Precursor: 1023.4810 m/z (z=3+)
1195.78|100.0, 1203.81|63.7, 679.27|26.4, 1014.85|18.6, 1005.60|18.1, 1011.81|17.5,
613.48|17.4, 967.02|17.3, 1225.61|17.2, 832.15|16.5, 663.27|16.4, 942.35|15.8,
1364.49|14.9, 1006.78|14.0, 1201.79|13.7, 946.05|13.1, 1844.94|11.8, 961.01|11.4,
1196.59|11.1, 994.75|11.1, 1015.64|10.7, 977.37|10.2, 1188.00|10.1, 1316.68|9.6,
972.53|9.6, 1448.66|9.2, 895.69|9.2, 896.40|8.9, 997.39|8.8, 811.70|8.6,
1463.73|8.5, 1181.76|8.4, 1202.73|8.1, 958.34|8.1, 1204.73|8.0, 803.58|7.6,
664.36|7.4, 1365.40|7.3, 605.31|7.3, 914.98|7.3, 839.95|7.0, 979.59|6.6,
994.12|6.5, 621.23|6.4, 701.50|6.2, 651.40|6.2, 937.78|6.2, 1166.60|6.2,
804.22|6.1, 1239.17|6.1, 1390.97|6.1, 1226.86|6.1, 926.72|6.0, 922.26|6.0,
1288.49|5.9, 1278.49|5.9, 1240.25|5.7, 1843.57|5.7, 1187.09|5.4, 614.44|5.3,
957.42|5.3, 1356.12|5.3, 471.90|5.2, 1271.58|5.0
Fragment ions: no ion series assigned
Putative IDs: not identified

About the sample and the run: organism=Homo sapiens. Recorded for this sample: strain: BT474; material: isolated integrin-associated adhesion complexes. These spectra were measured on LTQ FT. Fragment m/z values are accurate only to about 0.5.